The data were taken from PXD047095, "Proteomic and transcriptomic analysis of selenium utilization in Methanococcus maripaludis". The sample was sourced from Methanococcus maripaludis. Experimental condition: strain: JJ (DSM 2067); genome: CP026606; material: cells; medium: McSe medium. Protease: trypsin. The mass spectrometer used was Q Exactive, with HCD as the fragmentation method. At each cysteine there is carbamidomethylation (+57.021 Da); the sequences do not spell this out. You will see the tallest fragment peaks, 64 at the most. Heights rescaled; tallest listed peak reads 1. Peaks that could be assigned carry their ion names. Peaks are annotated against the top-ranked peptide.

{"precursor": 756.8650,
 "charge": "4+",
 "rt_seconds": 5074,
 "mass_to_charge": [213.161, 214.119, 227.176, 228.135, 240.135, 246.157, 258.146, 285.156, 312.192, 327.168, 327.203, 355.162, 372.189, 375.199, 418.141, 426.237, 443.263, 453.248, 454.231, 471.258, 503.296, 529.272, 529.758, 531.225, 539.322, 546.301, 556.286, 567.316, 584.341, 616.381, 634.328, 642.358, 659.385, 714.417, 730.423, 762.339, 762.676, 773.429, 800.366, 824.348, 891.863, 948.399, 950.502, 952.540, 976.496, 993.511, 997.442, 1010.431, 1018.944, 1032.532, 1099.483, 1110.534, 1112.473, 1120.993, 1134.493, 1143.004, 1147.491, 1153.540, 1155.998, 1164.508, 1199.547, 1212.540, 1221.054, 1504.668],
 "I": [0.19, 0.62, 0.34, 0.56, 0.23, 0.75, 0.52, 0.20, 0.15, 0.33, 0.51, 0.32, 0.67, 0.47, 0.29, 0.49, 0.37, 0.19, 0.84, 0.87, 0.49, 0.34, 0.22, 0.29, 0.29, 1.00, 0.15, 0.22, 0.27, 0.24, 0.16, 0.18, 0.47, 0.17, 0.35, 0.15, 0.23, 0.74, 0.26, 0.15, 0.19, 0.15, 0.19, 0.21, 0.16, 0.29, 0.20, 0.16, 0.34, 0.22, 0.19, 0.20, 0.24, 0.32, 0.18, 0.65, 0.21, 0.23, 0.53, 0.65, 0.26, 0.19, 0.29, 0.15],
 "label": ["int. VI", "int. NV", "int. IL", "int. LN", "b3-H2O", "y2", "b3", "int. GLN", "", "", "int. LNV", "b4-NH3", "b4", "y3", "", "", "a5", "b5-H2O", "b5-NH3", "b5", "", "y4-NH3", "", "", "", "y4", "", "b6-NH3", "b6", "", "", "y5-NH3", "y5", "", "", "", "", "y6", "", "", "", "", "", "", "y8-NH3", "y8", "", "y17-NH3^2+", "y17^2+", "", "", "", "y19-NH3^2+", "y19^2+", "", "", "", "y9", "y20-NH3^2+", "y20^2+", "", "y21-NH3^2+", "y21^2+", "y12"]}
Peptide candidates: {"SGLNVILSGFSGNHHGYMCGYNIK[Carbamyl]EAR": "probable"}
Molecular formula: C130H198N40O40S2
Theoretical neutral mass: 3023.4130 Da
Intensity explained: 67%
Backbone bonds with an ion: 15 of 26
Order not fixed by the main ion series: S1-L3, G9-F10, S11-H15, G16-M18, G20-Y21, A26-R27